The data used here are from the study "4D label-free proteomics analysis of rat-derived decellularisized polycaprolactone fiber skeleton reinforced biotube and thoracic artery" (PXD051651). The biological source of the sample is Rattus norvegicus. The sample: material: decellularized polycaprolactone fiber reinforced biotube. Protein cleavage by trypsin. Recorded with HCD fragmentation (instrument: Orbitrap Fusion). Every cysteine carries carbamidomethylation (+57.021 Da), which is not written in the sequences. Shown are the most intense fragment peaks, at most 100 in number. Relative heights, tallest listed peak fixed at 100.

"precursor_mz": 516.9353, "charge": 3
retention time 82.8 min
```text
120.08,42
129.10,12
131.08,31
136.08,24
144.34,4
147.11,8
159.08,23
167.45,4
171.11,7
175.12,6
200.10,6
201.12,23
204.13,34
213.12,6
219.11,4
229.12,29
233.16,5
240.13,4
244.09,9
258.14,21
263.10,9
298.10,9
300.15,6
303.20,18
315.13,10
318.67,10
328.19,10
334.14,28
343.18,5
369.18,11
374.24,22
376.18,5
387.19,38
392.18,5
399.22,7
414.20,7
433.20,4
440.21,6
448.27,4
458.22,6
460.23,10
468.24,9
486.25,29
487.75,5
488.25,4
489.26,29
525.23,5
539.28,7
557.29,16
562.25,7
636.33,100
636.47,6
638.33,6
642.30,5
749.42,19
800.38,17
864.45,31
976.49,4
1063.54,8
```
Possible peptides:
- SAVEVAQDIFDAVGK (confidence 99%)
Modifications: none
Formula: C68H109N17O24
Theoretical neutral mass: 1547.7831 Da
Cleavages seen: 13 of 14
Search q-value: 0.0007
Source protein: Dehydrogenase/reductase SDR family member 7B (Dhrs7b, Q5RJY4)
Residues: 268-282
Order taken from the database: S1-A2
Marked peaks: 120.08 imm F, 129.10 y1-H2O, 131.08 a2, 147.11 y1, 159.08 b2, 171.11 int. AV, 200.10 int. AQ, 201.12 int. VE-CO, 204.13 y2, 229.12 int. VE, 240.13 b3-H2O, 244.09 int. QD, 258.14 b3, 263.10 int. FD, 300.15 int. AVE, 303.20 y3, 315.13 int. AQD, 318.67 y6^2, 328.19 int. VEV, 334.14 int. FDA, 369.18 b4-H2O, 374.24 y4, 387.19 b4, 399.22 int. AVEV, 414.20 int. VAQD, 433.20 int. FDAV, 468.24 b5-H2O, 486.25 b5, 487.75 y9-H2O^2, 488.25 y9-NH3^2, 489.26 y5, 539.28 b6-H2O, 557.29 b6, 636.33 y6, 749.42 y7, 800.38 b8, 864.45 y8, 1063.54 y10